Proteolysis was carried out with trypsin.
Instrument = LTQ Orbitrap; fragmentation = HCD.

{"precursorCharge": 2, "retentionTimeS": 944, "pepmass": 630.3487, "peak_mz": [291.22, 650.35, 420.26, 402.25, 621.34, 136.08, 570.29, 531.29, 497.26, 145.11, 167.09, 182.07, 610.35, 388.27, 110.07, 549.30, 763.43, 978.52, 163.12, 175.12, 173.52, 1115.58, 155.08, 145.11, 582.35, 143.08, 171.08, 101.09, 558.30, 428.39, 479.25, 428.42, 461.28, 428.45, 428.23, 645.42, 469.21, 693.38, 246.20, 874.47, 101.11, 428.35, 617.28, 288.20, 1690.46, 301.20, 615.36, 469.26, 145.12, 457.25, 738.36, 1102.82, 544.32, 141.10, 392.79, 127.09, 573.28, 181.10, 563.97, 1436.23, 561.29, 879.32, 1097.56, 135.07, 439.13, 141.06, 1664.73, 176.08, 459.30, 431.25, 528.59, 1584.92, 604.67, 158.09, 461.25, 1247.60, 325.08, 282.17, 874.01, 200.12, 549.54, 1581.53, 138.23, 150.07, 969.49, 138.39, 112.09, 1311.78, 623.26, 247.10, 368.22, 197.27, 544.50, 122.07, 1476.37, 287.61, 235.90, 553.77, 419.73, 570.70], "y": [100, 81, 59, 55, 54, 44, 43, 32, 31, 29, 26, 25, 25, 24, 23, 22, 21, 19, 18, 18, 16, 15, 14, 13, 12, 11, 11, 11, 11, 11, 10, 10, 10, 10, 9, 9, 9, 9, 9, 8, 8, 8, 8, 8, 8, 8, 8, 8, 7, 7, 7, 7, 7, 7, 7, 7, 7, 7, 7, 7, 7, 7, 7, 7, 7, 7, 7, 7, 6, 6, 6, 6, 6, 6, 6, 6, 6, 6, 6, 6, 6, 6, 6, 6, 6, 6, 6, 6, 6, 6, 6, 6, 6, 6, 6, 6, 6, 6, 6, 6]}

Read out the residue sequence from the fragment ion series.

The neutral mass calculated from the precursor m/z 630.3487 and charge 2+ is 1258.683 Da.

y ions, from the C-terminus, starting at water plus a proton (19.018):
y1 291.22: +272.20 = K(+144.10)
y2 420.26: +129.04 = E
y3 549.30: +129.04 = E
y4 650.35: +101.05 = T
y5 763.43: +113.08 = L/I
y7 978.52: +215.09 = possibly N + T, or Q + S
The whole peptide (MH+) lies 281.17 above the last y ion, matching H with the terminal +144.10

b ions, from the N-terminus, starting at a proton (1.007):
b1 282.17: +281.16 = H with the terminal +144.10
b3 497.26: +215.09 = possibly N + T, or Q + S
b4 610.35: +113.09 = L/I
b? 969.49: +359.14 = a gap that this step does not resolve
MH+ less water exceeds the last b ion by 272.19, corresponding to K(+144.10)

These singly charged ions give only part of the sequence: [+144.1021]-H[215.09]LTEEK[+144.1021]. L stands for leucine or isoleucine, which have the same mass.

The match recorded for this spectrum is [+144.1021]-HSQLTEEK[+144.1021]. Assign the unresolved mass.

215.09 = SQ (calculated 215.091)
Total: 1258.676 Da calculated, 1258.683 Da from the precursor.

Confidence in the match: 99%
Peak labels: 291.22 y1, 650.35 y4, 420.26 y2, 402.25 y2-18, 621.34 parent-18^2, 531.29 y3-18, 497.26 b3, 610.35 b4, 110.07 imm H, 549.30 y3, 763.43 y5, 978.52 y7, 582.35 a4, 479.25 b3-18, 693.38 b5-18, 874.47 y6-17, 469.26 a3, 282.17 b1, 969.49 b7